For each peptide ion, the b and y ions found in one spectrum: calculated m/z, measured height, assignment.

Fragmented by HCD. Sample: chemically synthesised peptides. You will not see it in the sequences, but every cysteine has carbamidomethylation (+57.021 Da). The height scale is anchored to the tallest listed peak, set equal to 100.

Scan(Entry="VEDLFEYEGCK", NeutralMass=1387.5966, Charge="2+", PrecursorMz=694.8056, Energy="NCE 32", mz_array=[147.113, 229.118, 307.143, 344.145, 364.165, 393.160, 457.229, 493.208, 604.298, 656.271, 785.313, 896.404, 932.382, 1045.466, 1160.493, 1242.498, 1289.535], intensity_array=[100, 63, 18, 66, 20, 6, 7, 18, 1, 41, 13, 3, 22, 4, 36, 2, 10], label=["y1", "b2", "y2", "b3", "y3", "y6^2+", "b4", "y4", "b5", "y5", "y6", "b7", "y7", "y8", "y9", "b10", "y10"])

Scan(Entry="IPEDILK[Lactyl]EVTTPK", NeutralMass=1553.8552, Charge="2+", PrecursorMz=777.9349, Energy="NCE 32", mz_array=[147.113, 211.144, 244.166, 340.187, 441.253, 446.261, 455.214, 494.290, 545.329, 568.298, 608.345, 674.372, 721.393, 874.488, 881.498, 987.572, 1100.656, 1109.609, 1215.683, 1344.726, 1441.778], intensity_array=[73, 20, 100, 14, 3, 15, 46, 2, 9, 28, 86, 15, 100, 39, 2, 43, 11, 3, 36, 24, 17], label=["y1", "b2", "y2", "b3", "b7^2+", "y4", "b4", "y8^2+", "y5", "b5", "y10^2+", "y6", "y12^2+", "y7", "b7", "y8", "y9", "b9", "y10", "y11", "y12"])

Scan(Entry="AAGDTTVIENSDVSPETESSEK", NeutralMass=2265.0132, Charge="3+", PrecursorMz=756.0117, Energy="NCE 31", mz_array=[143.081, 147.113, 200.103, 315.130, 363.187, 416.178, 450.219, 453.706, 497.222, 517.225, 579.262, 604.270, 616.294, 680.310, 729.378, 809.352, 858.420, 875.405, 906.405, 925.929, 972.463, 993.437, 1059.495, 1092.505, 1174.522, 1207.532, 1273.591, 1294.564, 1360.623, 1408.607], intensity_array=[20, 14, 3, 15, 3, 12, 19, 83, 30, 16, 9, 8, 20, 34, 20, 18, 15, 4, 100, 3, 13, 77, 4, 11, 22, 8, 1, 2, 1, 3], label=["b2", "y1", "b3", "b4", "y3", "b5", "y4", "y8^2+", "y9^2+", "b6", "y5", "y11^2+", "b7", "y6", "b8", "y7", "b9", "y16^2+", "y8", "y17^2+", "b10", "y9", "b11", "y10", "b12", "y11", "b13", "y12", "b14", "y13"])